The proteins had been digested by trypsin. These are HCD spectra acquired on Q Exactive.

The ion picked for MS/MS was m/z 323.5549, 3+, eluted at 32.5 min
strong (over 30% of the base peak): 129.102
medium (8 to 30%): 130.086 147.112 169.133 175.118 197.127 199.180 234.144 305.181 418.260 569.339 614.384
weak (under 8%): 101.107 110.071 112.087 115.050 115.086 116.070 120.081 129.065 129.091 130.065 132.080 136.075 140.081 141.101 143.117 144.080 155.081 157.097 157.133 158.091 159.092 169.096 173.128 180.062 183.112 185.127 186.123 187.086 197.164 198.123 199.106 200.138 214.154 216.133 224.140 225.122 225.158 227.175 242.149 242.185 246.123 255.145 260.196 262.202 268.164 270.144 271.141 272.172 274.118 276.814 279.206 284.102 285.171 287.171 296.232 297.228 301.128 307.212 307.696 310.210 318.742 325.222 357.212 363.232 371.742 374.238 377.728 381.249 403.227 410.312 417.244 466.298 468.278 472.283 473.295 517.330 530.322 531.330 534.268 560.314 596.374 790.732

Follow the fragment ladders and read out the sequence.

The uncharged mass of the precursor at m/z 323.5549 (3+) is 967.643 Da.

y series, read from the C-terminus, starting from water plus a proton (19.018):
y1 147.112: +128.094 = K
y2 234.144: +87.032 = S
y3 305.181: +71.037 = A
y4 418.260: +113.079 = L/I
y5 517.330: +99.070 = V
y6 614.384: +97.054 = P
The whole peptide (MH+) lies 354.27 above the last y ion, matching residues not identified by this step

The steps fix <354.27>PVLASK, where a mass stands for residues that they leave open. Leu and Ile weigh the same, so both are written L.

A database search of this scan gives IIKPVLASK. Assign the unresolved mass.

354.27: IIK, 354.263 by calculation
The peptide's calculated mass is 967.643 Da.

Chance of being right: 99%
Matched peaks:
m/z 101.107: immonium K
m/z 129.102: y1-H2O+
m/z 130.086: y1-NH3+
m/z 147.112: y1+
m/z 169.133: b3-H2O++
m/z 199.180: a2+
m/z 216.133: y2-H2O+
m/z 227.175: b2+
m/z 234.144: y2+
m/z 287.171: y3-H2O+
m/z 305.181: y3+
m/z 307.696: y6++
m/z 310.210: int(PVL)
m/z 325.222: int(KPV)
m/z 363.232: y7-NH3++
m/z 371.742: y7++
m/z 381.249: int(PVLA)
m/z 418.260: y4+
m/z 468.278: int(PVLAS)
m/z 517.330: y5+
m/z 596.374: y6-H2O+
m/z 614.384: y6+